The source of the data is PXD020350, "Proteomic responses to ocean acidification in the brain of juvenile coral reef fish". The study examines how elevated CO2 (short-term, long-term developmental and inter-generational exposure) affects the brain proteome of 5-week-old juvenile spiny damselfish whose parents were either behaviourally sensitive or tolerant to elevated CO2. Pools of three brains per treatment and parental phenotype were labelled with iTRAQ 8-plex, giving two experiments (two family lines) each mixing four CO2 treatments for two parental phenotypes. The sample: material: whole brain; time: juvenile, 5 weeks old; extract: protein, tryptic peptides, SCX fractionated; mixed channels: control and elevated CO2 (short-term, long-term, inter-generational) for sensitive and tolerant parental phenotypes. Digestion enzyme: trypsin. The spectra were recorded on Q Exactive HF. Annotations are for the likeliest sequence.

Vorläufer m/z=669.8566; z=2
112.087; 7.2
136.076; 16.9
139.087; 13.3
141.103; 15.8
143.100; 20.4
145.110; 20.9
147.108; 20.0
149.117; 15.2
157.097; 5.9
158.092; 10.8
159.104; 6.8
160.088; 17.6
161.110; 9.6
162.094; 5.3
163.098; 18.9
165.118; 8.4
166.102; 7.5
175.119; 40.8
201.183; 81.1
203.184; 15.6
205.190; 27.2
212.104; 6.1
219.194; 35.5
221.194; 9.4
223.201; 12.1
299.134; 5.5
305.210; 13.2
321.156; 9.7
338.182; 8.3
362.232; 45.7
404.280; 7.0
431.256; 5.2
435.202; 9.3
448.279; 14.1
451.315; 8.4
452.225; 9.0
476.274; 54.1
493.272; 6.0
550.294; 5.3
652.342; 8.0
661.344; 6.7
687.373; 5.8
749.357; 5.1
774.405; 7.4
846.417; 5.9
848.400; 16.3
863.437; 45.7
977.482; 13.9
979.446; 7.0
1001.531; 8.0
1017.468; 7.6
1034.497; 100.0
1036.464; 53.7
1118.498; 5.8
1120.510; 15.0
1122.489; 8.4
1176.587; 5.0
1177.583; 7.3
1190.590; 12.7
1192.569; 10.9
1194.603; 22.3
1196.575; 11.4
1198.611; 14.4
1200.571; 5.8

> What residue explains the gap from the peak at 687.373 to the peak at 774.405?
The observed gap, 87.032, agrees with the residue mass of serine (S), 87.032.

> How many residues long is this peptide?
A total of 9 residues.

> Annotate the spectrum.
y1 175.119
y2 338.182
y3 452.225
y5 652.342
y7 863.437
y8 977.482
b1 362.232
b2 476.274
b4 687.373
b5 774.405
b7 1001.531
y1-NH3 158.092
y2-NH3 321.156
y3-NH3 435.202
y6-NH3 749.357
y7-NH3 846.417
a2 448.279
p-NH3++ 661.344
int PNS 299.134
imm R-NH3 112.087
imm Y 136.076
whole tag 305.210

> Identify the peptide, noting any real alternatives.
(+304.21)-GNPNSLNYR [0.99]

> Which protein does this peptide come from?
inorganic diphosphatase (A0A3Q1G7W8), residues 9 to 17.